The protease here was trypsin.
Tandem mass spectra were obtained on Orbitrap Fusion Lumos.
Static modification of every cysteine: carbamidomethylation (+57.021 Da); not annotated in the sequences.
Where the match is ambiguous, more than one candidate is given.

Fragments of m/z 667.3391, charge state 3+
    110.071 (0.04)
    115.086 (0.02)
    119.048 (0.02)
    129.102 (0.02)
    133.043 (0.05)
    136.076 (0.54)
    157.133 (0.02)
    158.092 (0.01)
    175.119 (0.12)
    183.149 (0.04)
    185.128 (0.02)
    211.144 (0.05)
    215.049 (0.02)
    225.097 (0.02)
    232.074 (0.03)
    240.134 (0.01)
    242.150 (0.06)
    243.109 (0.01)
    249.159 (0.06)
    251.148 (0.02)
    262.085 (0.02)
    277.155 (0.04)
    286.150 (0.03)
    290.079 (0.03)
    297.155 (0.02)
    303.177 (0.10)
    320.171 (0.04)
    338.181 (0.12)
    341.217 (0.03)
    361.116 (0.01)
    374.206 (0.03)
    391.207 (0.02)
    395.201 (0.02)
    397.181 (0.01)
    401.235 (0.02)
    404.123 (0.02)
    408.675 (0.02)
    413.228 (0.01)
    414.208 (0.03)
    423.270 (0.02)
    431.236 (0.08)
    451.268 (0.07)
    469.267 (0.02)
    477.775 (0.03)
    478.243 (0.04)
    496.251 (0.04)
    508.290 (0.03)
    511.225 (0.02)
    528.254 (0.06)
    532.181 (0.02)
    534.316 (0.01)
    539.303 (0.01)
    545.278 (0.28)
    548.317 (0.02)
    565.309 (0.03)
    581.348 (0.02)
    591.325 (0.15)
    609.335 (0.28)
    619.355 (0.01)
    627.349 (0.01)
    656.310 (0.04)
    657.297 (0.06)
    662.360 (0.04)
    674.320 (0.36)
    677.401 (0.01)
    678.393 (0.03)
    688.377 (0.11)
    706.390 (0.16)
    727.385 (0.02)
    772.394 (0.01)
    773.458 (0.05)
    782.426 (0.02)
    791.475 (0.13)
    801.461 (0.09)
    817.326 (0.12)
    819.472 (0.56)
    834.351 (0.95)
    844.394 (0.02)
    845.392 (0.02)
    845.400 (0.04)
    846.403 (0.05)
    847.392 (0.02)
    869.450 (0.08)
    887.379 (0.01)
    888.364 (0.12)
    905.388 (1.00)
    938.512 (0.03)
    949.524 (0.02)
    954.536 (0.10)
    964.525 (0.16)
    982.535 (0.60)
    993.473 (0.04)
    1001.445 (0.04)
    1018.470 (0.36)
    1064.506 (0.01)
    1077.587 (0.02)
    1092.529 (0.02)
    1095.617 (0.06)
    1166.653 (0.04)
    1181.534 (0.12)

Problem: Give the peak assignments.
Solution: 175.119 y1 | 303.177 y2 | 431.236 y3 | 545.278 y4 | 674.320 y5 | 834.351 y6 | 905.388 y7 | 1018.470 y8 | 1181.534 y9 | 338.181 b3 | 451.268 b4 | 508.290 b5 | 609.335 b6 | 706.390 b7 | 819.472 b8 | 982.535 b9 | 1095.617 b10 | 548.317 b10++ | 1166.653 b11 | 158.092 y1-NH3 | 286.150 y2-NH3 | 413.228 y3-H2O | 414.208 y3-NH3 | 528.254 y4-NH3 | 656.310 y5-H2O | 657.297 y5-NH3 | 817.326 y6-NH3 | 408.675 y6-H2O++ | 887.379 y7-H2O | 888.364 y7-NH3 | 1001.445 y8-NH3 | 320.171 b3-H2O | 591.325 b6-H2O | 688.377 b7-H2O | 801.461 b8-H2O | 401.235 b8-H2O++ | 964.525 b9-H2O | 539.303 b10-H2O++ | 423.270 a4 | 678.393 a7 | 791.475 a8 | 954.536 a9 | 157.133 int LA-CO | 183.149 int PL-CO | 185.128 int LA | 211.144 int PL | 225.097 int SH | 232.074 int AC | 243.109 int NQ | 249.159 int LY-CO | 251.148 int HL | 262.085 int CE-CO | 277.155 int LY | 290.079 int CE | 361.116 int ACE | 374.206 int PLY | 395.201 int SHLG | 404.123 int CEN | 532.181 int CENQ | 110.071 immonium H | 133.043 immonium C(cam) | 136.076 immonium Y

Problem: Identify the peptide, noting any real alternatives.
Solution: {"ISHLGTPLYLACENQQR": "99%"}

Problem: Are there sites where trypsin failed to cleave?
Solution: No site was missed.

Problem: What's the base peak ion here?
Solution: m/z 905.388 is identified as y7, representing the last 7 residues (ACENQQR), charge 1+.

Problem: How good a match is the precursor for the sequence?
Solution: m/z calculated: 667.3388. Resulting error: +0.5 ppm.

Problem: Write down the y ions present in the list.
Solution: y1, y2, y3, y4, y5, y6, y7, y8 and y9.